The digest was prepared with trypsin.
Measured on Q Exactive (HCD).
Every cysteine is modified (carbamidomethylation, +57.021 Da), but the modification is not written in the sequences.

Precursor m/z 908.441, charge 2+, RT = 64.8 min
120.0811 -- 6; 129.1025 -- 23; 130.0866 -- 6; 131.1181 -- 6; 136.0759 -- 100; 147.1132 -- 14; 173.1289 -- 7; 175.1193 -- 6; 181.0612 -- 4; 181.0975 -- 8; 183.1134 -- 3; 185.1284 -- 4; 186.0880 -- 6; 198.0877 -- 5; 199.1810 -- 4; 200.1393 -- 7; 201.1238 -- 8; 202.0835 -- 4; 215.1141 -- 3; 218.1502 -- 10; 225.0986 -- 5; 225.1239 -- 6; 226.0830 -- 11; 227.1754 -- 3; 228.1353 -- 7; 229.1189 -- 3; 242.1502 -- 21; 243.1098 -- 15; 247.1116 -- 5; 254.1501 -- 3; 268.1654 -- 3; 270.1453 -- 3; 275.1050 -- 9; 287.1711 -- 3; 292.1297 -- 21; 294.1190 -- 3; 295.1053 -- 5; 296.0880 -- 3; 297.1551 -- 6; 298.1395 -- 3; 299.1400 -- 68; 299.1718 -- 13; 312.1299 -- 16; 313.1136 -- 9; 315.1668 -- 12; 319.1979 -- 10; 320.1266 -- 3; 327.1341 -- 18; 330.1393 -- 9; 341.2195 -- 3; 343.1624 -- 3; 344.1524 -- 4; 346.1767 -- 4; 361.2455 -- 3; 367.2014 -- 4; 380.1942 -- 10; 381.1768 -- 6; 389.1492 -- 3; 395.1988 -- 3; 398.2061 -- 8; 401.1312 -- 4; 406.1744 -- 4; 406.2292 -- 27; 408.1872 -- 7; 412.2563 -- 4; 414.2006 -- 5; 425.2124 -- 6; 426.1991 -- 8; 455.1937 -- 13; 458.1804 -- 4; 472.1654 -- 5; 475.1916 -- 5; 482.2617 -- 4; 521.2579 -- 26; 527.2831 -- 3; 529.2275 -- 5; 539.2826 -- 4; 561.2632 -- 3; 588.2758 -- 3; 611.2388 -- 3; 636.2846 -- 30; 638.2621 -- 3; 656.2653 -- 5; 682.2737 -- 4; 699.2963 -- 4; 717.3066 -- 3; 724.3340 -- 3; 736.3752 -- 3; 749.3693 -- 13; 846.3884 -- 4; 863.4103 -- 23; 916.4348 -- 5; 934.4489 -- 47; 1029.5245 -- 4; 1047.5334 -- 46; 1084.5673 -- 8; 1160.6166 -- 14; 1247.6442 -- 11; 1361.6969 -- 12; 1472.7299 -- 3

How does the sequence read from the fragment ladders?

The 2+ precursor ion, m/z 908.441, has neutral mass 1814.867 Da.

y-ion series, C-terminus onward, starting at 19.018 (water plus a proton):
y1 147.1132: +128.0954 = K
y2 218.1502: +71.0370 = A
y3 319.1979: +101.0477 = T
y4 406.2292: +87.0313 = S
y5 521.2579: +115.0287 = D
y6 636.2846: +115.0267 = D
y7 749.3693: +113.0847 = L/I
y8 863.4103: +114.0410 = N
y9 934.4489: +71.0386 = A
y10 1047.5334: +113.0845 = L/I
y11 1160.6166: +113.0832 = L/I
y12 1247.6442: +87.0276 = S
y13 1361.6969: +114.0527 = N
Difference between MH+ and the last y ion: 454.18 = a gap, not read here

b fragments, read from the N-terminus, starting with one proton (1.007):
b2 327.1341: +326.1268 = maybe Y + Y
b3 455.1937: +128.0596 = Q
b5 656.2653: +201.0716 = perhaps N + S (order unknown)

These singly charged ions give only part of the sequence: <gap 326.1268>QNSLLANLDDSTAK. Mass does not tell L from I, so L stands for either.

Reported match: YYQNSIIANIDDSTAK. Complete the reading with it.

YY weighs 326.127, for the gap of 326.1268.
Its calculated mass is 1814.869 Da, and the precursor gives 1814.867.

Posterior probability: 0.99
Annotated peaks:
- 147.11: y1+
- 218.15: y2+
- 319.20: y3+
- 406.23: y4+
- 521.26: y5+
- 636.28: y6+
- 749.37: y7+
- 863.41: y8+
- 934.45: y9+
- 1047.53: y10+
- 1160.62: y11+
- 1247.64: y12+
- 1361.70: y13+
- 327.13: b2+
- 455.19: b3+
- 656.27: b5+
- 129.10: y1-H2O+
- 130.09: y1-NH3+
- 200.14: y2-H2O+
- 201.12: y2-NH3+
- 846.39: y8-NH3+
- 916.43: y9-H2O+
- 1029.52: y10-H2O+
- 1472.73: y14-NH3+
- 736.38: y14-H2O++
- 638.26: b5-H2O+
- 299.14: a2+
- 185.13: internal IA
- 186.09: internal AN
- 199.18: internal II-CO
- 202.08: internal NS
- 215.11: internal QN-CO
- 227.18: internal II
- 228.14: internal NI
- 229.12: internal ID
- 243.11: internal QN
- 292.13: internal YQ
- 297.16: internal NSI-H2O
- 299.17: internal IAN
- 312.13: internal QNS-H2O
- 315.17: internal NSI
- 330.14: internal QNS
- 343.16: internal NID
- 406.17: internal YQN
- 412.26: internal IIAN
- 414.20: internal ANID
- 136.08: immonium Y